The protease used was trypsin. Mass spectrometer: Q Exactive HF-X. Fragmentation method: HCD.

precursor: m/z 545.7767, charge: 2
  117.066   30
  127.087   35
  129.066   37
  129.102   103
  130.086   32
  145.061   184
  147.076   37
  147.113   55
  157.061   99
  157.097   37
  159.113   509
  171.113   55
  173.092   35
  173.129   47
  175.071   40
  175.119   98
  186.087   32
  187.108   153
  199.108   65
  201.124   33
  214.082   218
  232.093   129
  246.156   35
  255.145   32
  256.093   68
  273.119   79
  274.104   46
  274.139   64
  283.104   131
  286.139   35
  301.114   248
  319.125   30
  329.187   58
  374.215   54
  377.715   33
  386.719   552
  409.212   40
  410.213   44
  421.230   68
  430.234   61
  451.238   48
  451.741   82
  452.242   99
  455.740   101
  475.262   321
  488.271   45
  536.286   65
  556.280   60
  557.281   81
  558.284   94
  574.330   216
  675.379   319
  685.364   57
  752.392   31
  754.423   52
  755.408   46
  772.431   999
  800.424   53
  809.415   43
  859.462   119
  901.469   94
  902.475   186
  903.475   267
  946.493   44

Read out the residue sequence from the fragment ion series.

The precursor appears at m/z 545.7767 with charge 2+; its neutral mass is 1089.539 Da.

y ladder, read from the C-terminal end, beginning with water plus a proton (19.018):
y1 175.119: +156.101 = R
y2 246.156: +71.037 = A
y3 374.215: +128.059 = Q
y4 475.262: +101.047 = T
y5 574.330: +99.068 = V
y6 675.379: +101.049 = T
y7 772.431: +97.052 = P
y8 859.462: +87.031 = S
y9 946.493: +87.031 = S
Interval from the last y ion to the full peptide (MH+): 144.05 = possibly G + S

b ladder, starting at 1.007 for a proton, read from the N-terminus:
b2 145.061: +144.054 = possibly G + S
b3 232.093: +87.032 = S
b4 319.125: +87.032 = S

From these steps alone: (144.054 Da)SSPTVTQAR.

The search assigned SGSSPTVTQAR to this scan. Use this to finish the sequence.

Gap 144.054 -> SG (144.053)
The peptide's calculated mass is 1089.541 Da.

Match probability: 99%
Interpreted peaks: 772.431 -> y(7), 386.719 -> y(7)++, 475.262 -> y(4), 675.379 -> y(6), 301.114 -> b(4)-H2O, 214.082 -> b(3)-H2O, 574.330 -> y(5), 145.061 -> b(2), 232.093 -> b(3), 859.462 -> y(8), 157.061 -> int(SS-H2O), 175.119 -> y(1), 421.230 -> y(8)-H2O++, 199.108 -> int(PT), 430.234 -> y(8)++, 329.187 -> y(6)-H2O++, 171.113 -> int(PT-CO), 374.215 -> y(3), 754.423 -> y(7)-H2O, 173.129 -> int(TV-CO), 755.408 -> y(7)-NH3, 946.493 -> y(9), 175.071 -> int(SS), 147.076 -> int(SS-CO), 286.139 -> int(SPT), 246.156 -> y(2), 201.124 -> int(TV), 377.715 -> y(7)-H2O++, 319.125 -> b(4), 117.066 -> a(2)